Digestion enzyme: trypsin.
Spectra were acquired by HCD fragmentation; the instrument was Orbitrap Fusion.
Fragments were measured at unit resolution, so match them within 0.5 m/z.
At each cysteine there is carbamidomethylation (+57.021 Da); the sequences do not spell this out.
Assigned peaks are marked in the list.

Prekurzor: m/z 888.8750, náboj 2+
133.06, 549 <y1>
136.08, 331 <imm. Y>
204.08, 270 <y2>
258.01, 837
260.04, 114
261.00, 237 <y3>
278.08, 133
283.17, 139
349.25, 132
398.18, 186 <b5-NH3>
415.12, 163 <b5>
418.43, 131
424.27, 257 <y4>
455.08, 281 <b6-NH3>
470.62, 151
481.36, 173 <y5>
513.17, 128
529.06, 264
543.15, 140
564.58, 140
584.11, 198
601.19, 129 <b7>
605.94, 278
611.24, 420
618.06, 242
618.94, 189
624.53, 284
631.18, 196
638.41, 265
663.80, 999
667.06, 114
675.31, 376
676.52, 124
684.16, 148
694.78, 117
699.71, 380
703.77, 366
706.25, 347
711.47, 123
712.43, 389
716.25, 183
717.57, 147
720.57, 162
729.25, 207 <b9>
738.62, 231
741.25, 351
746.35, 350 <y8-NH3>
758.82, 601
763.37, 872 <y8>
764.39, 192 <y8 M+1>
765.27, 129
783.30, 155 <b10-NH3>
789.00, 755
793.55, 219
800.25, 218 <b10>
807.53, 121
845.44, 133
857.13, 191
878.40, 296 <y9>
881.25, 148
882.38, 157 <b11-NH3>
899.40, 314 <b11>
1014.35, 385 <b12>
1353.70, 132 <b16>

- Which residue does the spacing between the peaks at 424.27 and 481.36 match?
  Here the gap is 57.09, a match for glycine (G) with its residue mass of 57.02.

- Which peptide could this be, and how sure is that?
  GGDNAGEGAAVDPNAGYGAN
Probability: 99%